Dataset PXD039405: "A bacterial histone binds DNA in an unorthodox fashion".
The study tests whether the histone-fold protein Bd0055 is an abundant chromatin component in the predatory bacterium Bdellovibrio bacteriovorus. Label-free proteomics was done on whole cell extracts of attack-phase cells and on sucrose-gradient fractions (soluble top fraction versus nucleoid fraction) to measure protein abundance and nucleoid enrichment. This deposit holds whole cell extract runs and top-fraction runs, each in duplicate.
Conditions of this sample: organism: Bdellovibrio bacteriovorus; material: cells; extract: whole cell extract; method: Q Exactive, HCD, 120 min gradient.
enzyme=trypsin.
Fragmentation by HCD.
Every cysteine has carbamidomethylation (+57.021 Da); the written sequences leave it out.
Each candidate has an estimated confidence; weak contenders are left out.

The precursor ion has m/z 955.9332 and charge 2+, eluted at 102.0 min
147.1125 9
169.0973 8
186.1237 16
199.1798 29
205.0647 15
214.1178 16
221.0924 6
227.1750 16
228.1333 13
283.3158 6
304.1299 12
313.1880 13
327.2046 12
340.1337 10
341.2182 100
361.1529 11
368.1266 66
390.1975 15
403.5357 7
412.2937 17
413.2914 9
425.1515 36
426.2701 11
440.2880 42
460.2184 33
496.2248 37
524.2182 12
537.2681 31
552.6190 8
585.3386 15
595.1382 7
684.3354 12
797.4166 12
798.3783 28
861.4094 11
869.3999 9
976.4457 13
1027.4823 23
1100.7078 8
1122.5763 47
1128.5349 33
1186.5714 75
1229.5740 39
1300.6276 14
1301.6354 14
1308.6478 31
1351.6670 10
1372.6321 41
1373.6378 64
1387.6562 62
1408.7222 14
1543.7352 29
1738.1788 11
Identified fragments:
147.1125,y1
390.1975,y3
537.2681,y4
684.3354,y5
798.3783,y6
1027.4823,y9
1128.5349,y10
1229.5740,y11
1300.6276,y12
1387.6562,y13
1543.7352,y15
205.0647,b2
368.1266,b3
425.1515,b4
524.2182,b5
304.1299,b3-CH4SO
361.1529,b4-CH4SO
460.2184,b5-CH4SO
340.1337,a3
496.2248,a5
1301.6354,y12 13C
Putative IDs:
1) M(+15.99)GYGVSATTGTANFFNEK (very high, 99%)
Mods: oxidation on M1 | Monoisotopic mass: 1909.8516 Da | Error: +0.1 ppm | Intensity explained: 44% | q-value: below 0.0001 | Protein: Carbamoyl-phosphate synthase (carB, Q6MPJ5) | Location: 958-975 | Order not shown by the fragments: M1-G2, G10-A12, N16-E17
Probable co-eluting peptide: IINVVGEPIDEM(+15.99)GPVNAK (2+), giving b2 227.1750, b3 341.2182, b4 440.2880, y6 585.3386, y8 861.4094, y9 976.4457, y11 1186.5714